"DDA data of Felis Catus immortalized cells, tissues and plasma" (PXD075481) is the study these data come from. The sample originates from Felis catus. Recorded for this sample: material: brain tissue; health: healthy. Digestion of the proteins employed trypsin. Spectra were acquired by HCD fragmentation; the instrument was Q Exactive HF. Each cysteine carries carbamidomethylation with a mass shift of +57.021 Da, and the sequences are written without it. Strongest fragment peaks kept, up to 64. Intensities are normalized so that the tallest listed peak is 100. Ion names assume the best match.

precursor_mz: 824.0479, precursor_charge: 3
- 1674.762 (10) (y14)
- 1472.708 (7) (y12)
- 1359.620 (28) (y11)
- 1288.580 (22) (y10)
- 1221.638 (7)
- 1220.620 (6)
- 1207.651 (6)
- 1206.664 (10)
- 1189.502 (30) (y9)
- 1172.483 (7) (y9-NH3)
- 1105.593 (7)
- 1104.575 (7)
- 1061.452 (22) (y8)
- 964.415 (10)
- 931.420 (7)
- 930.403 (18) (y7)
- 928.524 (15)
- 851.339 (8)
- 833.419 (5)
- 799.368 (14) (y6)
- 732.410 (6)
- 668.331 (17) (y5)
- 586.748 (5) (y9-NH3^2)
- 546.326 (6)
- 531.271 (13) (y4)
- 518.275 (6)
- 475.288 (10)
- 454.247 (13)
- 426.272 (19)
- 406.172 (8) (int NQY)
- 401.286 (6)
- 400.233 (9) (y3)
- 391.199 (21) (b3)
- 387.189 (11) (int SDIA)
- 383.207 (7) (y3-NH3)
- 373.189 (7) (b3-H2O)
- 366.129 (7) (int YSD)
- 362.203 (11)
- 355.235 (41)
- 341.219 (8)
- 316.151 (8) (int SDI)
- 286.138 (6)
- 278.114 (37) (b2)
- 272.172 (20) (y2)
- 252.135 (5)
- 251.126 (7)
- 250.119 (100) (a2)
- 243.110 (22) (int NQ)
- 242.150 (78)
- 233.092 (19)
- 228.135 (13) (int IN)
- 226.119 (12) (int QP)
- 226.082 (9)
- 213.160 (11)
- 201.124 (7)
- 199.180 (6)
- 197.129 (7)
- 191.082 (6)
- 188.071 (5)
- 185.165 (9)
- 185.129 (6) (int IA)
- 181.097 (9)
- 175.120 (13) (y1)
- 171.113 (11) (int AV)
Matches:
1. NYINQYSDIAVQMMMHMQPR: very high, 99%
Chemical formula: C105H164N30O31S4
Cleavages seen: 15 of 19
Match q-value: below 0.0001
Source protein: Prosaposin (PSAP, A0ABI7YHN0)
Protein's organism: Felis catus
Neutral mass: 2469.122 Da
Stretches of unproven order: N1-Y2, N4-Y6, S7-D8